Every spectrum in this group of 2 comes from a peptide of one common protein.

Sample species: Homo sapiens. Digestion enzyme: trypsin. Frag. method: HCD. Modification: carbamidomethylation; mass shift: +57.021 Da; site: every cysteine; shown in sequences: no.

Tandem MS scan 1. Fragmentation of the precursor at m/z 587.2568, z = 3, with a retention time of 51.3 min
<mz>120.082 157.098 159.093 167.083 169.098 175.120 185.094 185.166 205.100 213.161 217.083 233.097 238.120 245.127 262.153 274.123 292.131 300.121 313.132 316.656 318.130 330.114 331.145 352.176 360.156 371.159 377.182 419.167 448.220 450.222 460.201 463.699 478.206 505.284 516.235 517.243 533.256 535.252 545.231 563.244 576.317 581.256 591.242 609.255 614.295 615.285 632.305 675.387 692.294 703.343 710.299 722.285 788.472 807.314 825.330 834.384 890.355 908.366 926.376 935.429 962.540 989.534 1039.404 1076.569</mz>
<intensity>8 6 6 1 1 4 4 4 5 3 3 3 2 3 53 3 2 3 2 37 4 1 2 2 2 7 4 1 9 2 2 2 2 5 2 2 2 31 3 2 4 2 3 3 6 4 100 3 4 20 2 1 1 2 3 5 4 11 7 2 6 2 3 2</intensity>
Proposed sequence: FGSWMTDTMAPSADSR - high, 99%
Annotated peaks: 120.082 is imm F, 157.098 is int PS-CO, 159.093 is imm W, 167.083 is int PS-H2O, 169.098 is int AP, 175.120 is y(1), 185.094 is int PS, 205.100 is b(2), 217.083 is int TD, 233.097 is int MT, 245.127 is y(2)-NH3, 262.153 is y(2), 274.123 is b(3)-H2O, 292.131 is b(3), 313.132 is int GSW-H2O, 316.656 is y(6)++, 318.130 is int WM, 331.145 is int GSW, 352.176 is y(7)++, 360.156 is y(3)-NH3, 371.159 is int PSAD, 377.182 is y(3), 448.220 is y(4), 460.201 is b(4)-H2O, 478.206 is b(4), 517.243 is y(5)-H2O, 535.252 is y(5), 581.256 is parent-H2O+++, 591.242 is b(5)-H2O, 609.255 is b(5), 614.295 is y(6)-H2O, 615.285 is y(6)-NH3, 632.305 is y(6), 692.294 is b(6)-H2O, 703.343 is y(7), 710.299 is b(6), 807.314 is b(7)-H2O, 825.330 is b(7), 834.384 is y(8), 908.366 is b(8)-H2O, 926.376 is b(8), 935.429 is y(9), 1039.404 is b(9)-H2O

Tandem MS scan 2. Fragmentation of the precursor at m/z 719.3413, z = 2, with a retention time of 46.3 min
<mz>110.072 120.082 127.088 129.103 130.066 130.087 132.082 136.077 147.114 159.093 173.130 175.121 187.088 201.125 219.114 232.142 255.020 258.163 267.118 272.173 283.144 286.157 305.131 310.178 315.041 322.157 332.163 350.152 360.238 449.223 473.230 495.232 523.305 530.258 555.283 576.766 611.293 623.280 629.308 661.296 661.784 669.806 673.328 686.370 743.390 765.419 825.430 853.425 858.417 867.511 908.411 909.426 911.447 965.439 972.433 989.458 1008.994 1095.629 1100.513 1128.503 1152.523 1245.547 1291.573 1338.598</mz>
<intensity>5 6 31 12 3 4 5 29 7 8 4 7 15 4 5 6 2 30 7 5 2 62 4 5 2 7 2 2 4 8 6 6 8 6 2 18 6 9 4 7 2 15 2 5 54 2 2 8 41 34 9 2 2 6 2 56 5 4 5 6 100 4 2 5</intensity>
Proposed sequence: VWYMDGYYKGR - high, 99%
Annotated peaks: 136.077 is imm Y, 159.093 is imm W, 175.121 is y(1), 232.142 is y(2), 258.163 is a(2), 286.157 is b(2), 322.157 is int WY-CO, 350.152 is int WY, 360.238 is y(3), 449.223 is b(3), 495.232 is y(8)++, 523.305 is y(4), 576.766 is y(9)++, 623.280 is b(10)-H2O++, 661.296 is y(10)-NH3++, 669.806 is y(10)++, 686.370 is y(5), 743.390 is y(6), 858.417 is y(7), 972.433 is y(8)-NH3, 989.458 is y(8), 1152.523 is y(9), 1245.547 is b(10)-H2O, 1338.598 is y(10)

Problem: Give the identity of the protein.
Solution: Noelin-2 (OLFM2, O95897).

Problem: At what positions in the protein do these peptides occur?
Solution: FGSWMTDTMAPSADSR (214-229), VWYMDGYYKGR (230-240).

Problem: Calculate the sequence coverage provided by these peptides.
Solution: 27 of its 454 residues (6%).